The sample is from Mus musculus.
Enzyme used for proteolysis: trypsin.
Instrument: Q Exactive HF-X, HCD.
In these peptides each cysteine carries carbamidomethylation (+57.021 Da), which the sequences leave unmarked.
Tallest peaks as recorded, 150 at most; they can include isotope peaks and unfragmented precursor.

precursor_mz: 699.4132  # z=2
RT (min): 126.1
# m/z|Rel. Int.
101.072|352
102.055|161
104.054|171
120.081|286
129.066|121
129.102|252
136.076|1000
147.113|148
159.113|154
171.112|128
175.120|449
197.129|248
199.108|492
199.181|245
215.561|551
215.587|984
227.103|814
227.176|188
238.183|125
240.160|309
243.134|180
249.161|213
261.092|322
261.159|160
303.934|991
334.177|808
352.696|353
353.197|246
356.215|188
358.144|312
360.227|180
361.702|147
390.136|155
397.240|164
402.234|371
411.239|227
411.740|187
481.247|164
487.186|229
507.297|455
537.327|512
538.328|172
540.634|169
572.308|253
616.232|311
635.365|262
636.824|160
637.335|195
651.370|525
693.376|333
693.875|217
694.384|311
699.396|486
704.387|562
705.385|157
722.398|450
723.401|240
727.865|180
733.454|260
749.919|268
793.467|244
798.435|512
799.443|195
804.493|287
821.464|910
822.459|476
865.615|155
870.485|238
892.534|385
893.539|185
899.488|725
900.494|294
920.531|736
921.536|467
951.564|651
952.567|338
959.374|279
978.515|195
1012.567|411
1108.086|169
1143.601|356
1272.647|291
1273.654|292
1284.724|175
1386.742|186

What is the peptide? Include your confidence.
IGYIFALLFVNK (0.99)

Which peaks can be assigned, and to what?
136.076 imm(Y), 334.177 b3, 951.564 y8, 507.297 y4, 952.567 y8+i, 804.493 y7, 120.081 imm(F), 733.454 y6, 129.102 y1-H2O, 360.227 y3, 1284.724 y11, 261.159 y2, 147.113 y1, 171.112 b2

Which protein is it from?
Glutathione S-transferase LANCL1 (Lancl1, O89112), residues 156 to 167.

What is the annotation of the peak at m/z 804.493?
What appears at m/z 804.493 is y7, namely the last 7 residues (ALLFVNK), charge 1+.

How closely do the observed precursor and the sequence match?
Error 0.0 ppm vs. calculated m/z 699.4132.